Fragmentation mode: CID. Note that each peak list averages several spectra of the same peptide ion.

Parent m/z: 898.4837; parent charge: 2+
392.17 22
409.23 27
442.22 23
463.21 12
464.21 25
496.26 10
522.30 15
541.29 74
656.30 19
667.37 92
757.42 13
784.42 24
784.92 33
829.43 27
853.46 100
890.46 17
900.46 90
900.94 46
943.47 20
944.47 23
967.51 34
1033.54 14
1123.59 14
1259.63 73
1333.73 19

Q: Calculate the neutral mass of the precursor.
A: 1794.953 Da, where the mass equals 2 times (m/z − 1.00728).

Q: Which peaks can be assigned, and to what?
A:
409.23,y3
522.30,y4
853.46,y7
967.51,y8
1123.59,y10
1333.73,y12
667.37,y12 2+
784.42,y14 2+
392.17,b3
463.21,b4
829.43,b8
943.47,b9
784.92,y14 2+ isotope
944.47,b9 isotope

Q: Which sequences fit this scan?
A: IDYAPLGVNPPHIHPR, 99%

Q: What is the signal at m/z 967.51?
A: Peak at m/z 967.51, assigned y8: the last 8 residues (NPPHIHPR), charge 1+.